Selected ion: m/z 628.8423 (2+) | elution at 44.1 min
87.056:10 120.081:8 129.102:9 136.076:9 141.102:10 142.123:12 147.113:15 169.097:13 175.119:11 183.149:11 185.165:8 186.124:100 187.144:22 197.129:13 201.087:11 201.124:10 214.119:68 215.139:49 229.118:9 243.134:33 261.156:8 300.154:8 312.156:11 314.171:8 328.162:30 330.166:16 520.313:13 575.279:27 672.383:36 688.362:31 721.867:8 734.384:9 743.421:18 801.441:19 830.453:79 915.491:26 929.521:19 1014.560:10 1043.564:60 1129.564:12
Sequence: NVNVSAPTWLR (near certain, 99%)
Theoretical neutral mass: 1255.6673 Da; Precursor error: +2.2 ppm; Bonds covered: 6 of 10; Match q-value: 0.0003; Protein match: High-affinity branched-chain amino acid transport protein (livH, P73350); Protein positions: 191-201; Taxon: Synechocystis sp.; Residues the ladder does not order: N1-V2, P7-L10
Labelled peaks:
ion	m/z
a1	87.056
internal AP-CO	141.102
internal AP	169.097
y1	175.119
a2	186.124
b2	214.119
b3	328.162
y5	672.383
y6	743.421
y7	830.453
y8	929.521
y9	1043.564

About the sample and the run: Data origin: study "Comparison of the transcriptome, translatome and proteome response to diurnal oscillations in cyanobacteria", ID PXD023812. The specimen is from Synechocystis sp. PCC 6803 substr. GT-I. The study asks why oscillating transcription under day-night cycles does not translate into oscillating protein levels in cyanobacteria. Synechocystis sp. PCC 6803 was grown in a turbidostat photobioreactor under an artificial sinusoidal day-night light regime and sampled at five diurnal time points in duplicate. The runs are the shotgun proteomics layer of a transcriptome, translatome and proteome comparison. The sample: strain: PCC 6803 substrain GT-I; material: cells; medium: BG-11; setting: turbidostat photobioreactor, artificial day-night light regime, 7% CO2. Digestion enzyme: trypsin. Recorded with HCD fragmentation (instrument: Q Exactive HF).